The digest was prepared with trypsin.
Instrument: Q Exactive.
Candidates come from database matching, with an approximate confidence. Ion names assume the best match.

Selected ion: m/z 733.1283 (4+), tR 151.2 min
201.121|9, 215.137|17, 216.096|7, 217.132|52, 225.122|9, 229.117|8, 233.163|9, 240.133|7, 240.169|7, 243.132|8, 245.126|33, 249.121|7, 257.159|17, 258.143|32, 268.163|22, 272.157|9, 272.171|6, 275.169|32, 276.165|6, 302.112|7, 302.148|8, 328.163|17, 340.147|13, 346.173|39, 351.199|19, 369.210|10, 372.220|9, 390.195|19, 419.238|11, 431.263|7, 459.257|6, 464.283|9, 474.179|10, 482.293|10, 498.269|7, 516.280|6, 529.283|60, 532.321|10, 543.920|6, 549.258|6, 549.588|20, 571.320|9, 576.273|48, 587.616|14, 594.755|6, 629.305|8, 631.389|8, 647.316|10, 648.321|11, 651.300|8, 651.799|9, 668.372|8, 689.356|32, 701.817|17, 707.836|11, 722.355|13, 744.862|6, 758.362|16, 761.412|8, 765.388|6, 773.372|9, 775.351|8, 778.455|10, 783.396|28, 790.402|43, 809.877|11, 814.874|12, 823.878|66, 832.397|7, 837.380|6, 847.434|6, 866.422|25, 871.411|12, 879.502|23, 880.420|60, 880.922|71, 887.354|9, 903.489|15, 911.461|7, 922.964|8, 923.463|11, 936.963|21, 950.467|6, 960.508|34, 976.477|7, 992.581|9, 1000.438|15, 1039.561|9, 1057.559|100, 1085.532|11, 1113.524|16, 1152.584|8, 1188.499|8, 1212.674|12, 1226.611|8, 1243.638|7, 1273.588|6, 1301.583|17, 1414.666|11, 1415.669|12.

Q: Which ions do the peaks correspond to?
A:
275.169	y2
390.195	y3
576.273	y4
689.356	y5
790.402	y6
903.489	y7
960.508	y8
1057.559	y9
529.283	y9^2
1085.532	y18^2
245.126	b2
346.173	b3
459.257	b4
516.280	b5
647.316	b6
923.463	b8
823.878	b14^2
549.588	b14^3
880.420	b15^2
936.963	b16^2
847.434	b22^3
257.159	y2-18
258.143	y2-17
773.372	y6-17
328.163	b3-18
498.269	b5-18
629.305	b6-18
814.874	b14-18^2
871.411	b15-18^2
976.477	b17-18^2
217.132	a2
431.263	a4
215.137	internal TL
225.122	internal EL-18
243.132	internal EL
249.121	internal FT
268.163	internal IPG
272.157	internal TLG
302.112	internal WD
302.148	internal LGM
369.210	internal PGLT
482.293	internal PGLTL
668.372	internal PGLTLW
880.922	b15^2 M+1

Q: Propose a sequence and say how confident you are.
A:
- PFTLGMLYDAHRDELIPGLTLWDQK	0.99

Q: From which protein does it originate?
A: B30.2/SPRY domain-containing protein (LOC115570627, A0A671Y2X0), residues 14 to 38.

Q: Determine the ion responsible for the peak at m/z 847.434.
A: Peak at m/z 847.434, assigned b22^3: the first 22 residues (PFTLGMLYDAHRDELIPGLTLW), charge 3+.